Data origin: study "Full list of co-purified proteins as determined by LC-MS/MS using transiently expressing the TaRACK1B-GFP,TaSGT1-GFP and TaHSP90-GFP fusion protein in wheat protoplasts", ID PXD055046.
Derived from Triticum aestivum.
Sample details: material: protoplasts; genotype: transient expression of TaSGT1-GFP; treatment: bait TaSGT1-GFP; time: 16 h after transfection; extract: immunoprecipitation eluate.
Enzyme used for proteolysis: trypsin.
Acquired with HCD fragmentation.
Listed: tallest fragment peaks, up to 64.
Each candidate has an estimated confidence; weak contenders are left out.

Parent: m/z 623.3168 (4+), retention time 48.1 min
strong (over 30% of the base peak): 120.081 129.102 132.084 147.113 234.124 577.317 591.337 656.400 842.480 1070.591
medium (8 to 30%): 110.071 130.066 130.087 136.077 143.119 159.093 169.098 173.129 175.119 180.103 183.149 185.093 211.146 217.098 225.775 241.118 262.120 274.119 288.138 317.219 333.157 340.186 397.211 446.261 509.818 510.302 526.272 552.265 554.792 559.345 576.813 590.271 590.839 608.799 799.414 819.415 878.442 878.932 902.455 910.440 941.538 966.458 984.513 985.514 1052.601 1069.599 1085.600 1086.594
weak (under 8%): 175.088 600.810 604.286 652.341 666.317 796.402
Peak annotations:
y1 175.119
y7 819.415
y8 966.458
y9^2 552.265
y10^2 608.799
y11^2 666.317
y13^2 796.402
y15^2 910.440
b2 262.120
b3 333.157
y8-CH4SO 902.455
y15-CH4SO^2 878.442
b5-NH3 526.272
a2 234.124
internal-PMFLD 604.286
immonium H 110.071
immonium F 120.081
immonium Y 136.077
Peptide: NFAPLKPMFLDLHM(+15.99)GSHSYLR, probability 0.99
Modified residues: oxidation on M14
Theoretical neutral mass: 2489.2348 Da
Mass error: +1.3 ppm
Matched intensity: 26%
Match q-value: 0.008
Measured neutral mass: 2489.238 Da
Residues whose order the peaks leave open: N1-F2, P4-K6, P7-M8, F9-L10, G15-L20